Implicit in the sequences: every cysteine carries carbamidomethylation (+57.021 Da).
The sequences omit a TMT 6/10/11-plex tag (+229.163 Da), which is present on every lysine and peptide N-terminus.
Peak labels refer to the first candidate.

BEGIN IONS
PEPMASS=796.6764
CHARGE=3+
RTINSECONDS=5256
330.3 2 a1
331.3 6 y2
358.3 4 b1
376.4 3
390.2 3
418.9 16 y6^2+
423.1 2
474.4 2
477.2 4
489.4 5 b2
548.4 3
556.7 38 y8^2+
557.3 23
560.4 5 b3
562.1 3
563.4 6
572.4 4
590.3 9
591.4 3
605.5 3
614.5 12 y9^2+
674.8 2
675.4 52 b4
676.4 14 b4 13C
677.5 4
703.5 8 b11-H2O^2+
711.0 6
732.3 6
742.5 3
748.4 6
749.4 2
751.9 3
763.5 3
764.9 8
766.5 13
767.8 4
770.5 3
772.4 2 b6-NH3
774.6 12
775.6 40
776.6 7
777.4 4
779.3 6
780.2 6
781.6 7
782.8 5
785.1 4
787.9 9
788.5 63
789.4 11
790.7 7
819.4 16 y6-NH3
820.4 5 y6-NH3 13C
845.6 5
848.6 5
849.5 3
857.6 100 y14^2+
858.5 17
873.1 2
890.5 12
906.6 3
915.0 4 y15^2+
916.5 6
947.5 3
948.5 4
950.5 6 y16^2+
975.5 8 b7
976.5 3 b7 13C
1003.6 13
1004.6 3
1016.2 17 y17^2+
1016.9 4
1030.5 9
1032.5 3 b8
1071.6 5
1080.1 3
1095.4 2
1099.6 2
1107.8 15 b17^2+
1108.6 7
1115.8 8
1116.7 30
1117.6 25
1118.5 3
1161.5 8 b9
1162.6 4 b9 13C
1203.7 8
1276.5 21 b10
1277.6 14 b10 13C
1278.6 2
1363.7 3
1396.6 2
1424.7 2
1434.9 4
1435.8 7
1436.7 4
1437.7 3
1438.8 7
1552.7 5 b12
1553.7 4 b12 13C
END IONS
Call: QMADGGWGEDFESCEERR
Certainty: 0.99
Modifications: only the fixed ones | Precursor error: -1.5 ppm | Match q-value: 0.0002 | From protein: Lanosterol synthase (LSS, P48449) | Residues: 623-640 | Measured neutral mass: 2387.007 Da | Order taken from the database: G5-W7, F11-E12, S13-E16

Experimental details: In terms of species, the sample is from Homo sapiens. The enzyme used for digestion was trypsin. Acquisition details: instrument Orbitrap Fusion Lumos, fragmentation CID. Fragment m/z values are accurate only to about 0.5.